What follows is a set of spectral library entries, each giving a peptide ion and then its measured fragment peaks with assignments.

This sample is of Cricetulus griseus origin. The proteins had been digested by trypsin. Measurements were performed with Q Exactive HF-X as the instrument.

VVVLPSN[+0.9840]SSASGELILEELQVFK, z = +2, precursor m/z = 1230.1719
171.149	138	a2
185.165	60	VL-CO internal
199.144	752	b2
213.160	37	VL internal
253.191	141	?
267.207	34	?
294.182	111	y2
298.213	999	b3
300.119	112	PSN[+0.9840] internal
312.229	121	VVL internal
331.130	49	?
383.301	87	a4
387.144	56	?
387.200	54	?
388.196	31	?
393.249	76	y3
395.101	99	?
395.264	31	?
411.297	96	b4
433.154	52	?
451.165	345	?
456.176	38	?
521.309	91	y4
527.210	51	?
545.218	51	PSN[+0.9840]SSA internal
614.243	32	?
632.250	41	?
634.395	86	y5
763.436	108	y6
818.315	79	?
892.475	170	y7
913.379	36	?
931.398	120	?
957.537	38	?
959.540	35	?
1005.562	284	y8
1016.017	65	y19-H2O^2
1025.023	310	y19^2
1026.471	45	?
1044.488	131	?
1081.568	122	y20^2
1118.647	163	y9
1157.571	77	?
1166.657	57	?
1286.614	40	?
1360.774	50	y11
1415.652	54	?
1417.796	198	y12
1504.826	229	y13
1528.733	45	?
1535.835	31	?
1575.865	129	y14
1605.857	42	?
1656.796	41	?
1662.893	101	y15
1749.929	128	y16
1755.893	54	?
1756.848	42	?
1864.949	61	y17
1951.996	73	y18
2031.041	72	y19-H2O
2049.028	883	y19
2162.127	46	y20
2163.094	49	?
Confidence: very strong, 99%